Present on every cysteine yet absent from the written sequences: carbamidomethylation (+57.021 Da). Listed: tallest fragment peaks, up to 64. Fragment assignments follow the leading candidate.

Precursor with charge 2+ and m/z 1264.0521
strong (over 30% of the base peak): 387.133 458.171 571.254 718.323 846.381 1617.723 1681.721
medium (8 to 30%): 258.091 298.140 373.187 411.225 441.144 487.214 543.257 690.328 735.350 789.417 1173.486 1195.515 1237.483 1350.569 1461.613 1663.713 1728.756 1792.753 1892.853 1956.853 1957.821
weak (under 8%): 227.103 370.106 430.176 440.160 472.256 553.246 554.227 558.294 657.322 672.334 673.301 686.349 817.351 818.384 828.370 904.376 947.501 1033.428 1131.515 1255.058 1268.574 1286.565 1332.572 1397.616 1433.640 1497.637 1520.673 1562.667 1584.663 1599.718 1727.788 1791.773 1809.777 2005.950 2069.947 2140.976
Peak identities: 487.214 (y(4)) | 657.322 (y(6) +GI) | 817.351 (y(7) +C) | 904.376 (y(8) +S) | 1033.428 (y(9) +E) | 1237.483 (y(11) +GM[+15.9949]) | 1350.569 (y(12) +L) | 1497.637 (y(13) +F) | 1584.663 (y(14) +S) | 1681.721 (y(15) +P) | 1809.777 (y(16) +Q) | 1956.853 (y(17) +F) | 2069.947 (y(18) +L) | 2140.976 (y(19) +A) | 258.091 (b(2) +CP) | 387.133 (b(3) +E) | 458.171 (b(4) +A) | 571.254 (b(5) +L) | 718.323 (b(6) +F) | 846.381 (b(7) +Q) | 1173.486 (y(11)-CH4SO) | 1286.565 (y(12)-CH4SO) | 1433.640 (y(13)-CH4SO) | 1520.673 (y(14)-CH4SO) | 1617.723 (y(15)-CH4SO) | 1663.713 (y(15)-H2O) | 1791.773 (y(16)-H2O) | 1792.753 (y(16)-NH3) | 1892.853 (y(17)-CH4SO) | 440.160 (b(4)-H2O) | 553.246 (b(5)-H2O) | 828.370 (b(7)-H2O) | 1195.515 (b(21)-H2O²⁺) | 430.176 (a(4)) | 543.257 (a(5)) | 690.328 (a(6)) | 818.384 (a(7)) | 227.103 (internal PE) | 298.140 (internal PEA) | 373.187 (internal FQP) | 411.225 (internal PEAL) | 558.294 (internal PEALF) | 686.349 (internal PEALFQ)
Possible sequences:
1. CPEALFQPSFLGM[+15.9949]ESCGIHETT [99%]
Modified residues: oxidation on M13; Calculated monoisotopic mass: 2526.0865 Da; Intensity explained: 82%; Observed mass: 2526.090 Da; Order taken from the database: C1-P2, G12-M13, G17-I18, H19-T22

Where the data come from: The analysed material came from Homo sapiens. Experimental condition: material: lung tissue; clinical group: lung adenocarcinoma tumor; method: nanoLC-MS/MS, Q Exactive Plus, data-dependent, label-free. Precursors were fragmented using HCD.